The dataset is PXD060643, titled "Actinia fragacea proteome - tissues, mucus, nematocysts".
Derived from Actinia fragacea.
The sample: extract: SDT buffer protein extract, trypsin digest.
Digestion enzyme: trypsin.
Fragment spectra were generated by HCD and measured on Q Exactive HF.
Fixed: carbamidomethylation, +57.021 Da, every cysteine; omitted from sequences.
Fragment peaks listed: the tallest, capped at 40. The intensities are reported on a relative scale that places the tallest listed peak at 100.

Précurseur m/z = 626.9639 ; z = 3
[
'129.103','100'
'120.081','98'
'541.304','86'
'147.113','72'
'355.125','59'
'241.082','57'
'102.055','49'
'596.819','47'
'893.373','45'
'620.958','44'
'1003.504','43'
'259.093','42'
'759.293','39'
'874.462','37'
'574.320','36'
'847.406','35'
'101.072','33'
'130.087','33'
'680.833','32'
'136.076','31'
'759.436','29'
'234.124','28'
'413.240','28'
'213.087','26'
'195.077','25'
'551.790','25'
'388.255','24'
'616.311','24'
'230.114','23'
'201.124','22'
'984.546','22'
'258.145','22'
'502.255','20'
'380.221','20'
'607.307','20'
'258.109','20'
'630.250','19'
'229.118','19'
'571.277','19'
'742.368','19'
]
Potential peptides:
1) QENFEEVEDGKADIQK (almost certain)
Modified residues: none
Formula: C79H123N21O32
Error: +3.0 ppm
Intensity explained: 72%
Backbone bonds with an ion: 10 of 15
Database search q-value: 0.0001
Source protein: Myosin heavy chain, striated muscle-like isoform X1 (LOC116299520, A0A6P8IE54)
Residues: 1334-1349
Termini: one end was not made by the enzyme
Residues the ladder does not order: Q1-E2, N3-F4, G10-K11, A12-D13, I14-Q15
Fragment ions: 101.072 [a1], 102.055 [E immonium], 120.081 [F immonium], 129.103 [y1-H2O], 130.087 [y1-NH3], 147.113 [y1], 201.124 [internal-EV-CO], 229.118 [internal-EV], 230.114 [a2], 241.082 [b2-NH3], 258.109 [b2], 258.145 [y2-NH3], 259.093 [internal-EE], 355.125 [b3-NH3], 380.221 [y7²⁺], 388.255 [y3], 502.255 [y9²⁺], 551.790 [y10²⁺], 574.320 [y5], 607.307 [y11-H2O²⁺], 616.311 [y11²⁺], 620.958 [prec-H2O³⁺], 630.250 [b5-H2O], 680.833 [y12²⁺], 759.293 [b6-H2O], 759.436 [y7], 874.462 [y8], 1003.504 [y9]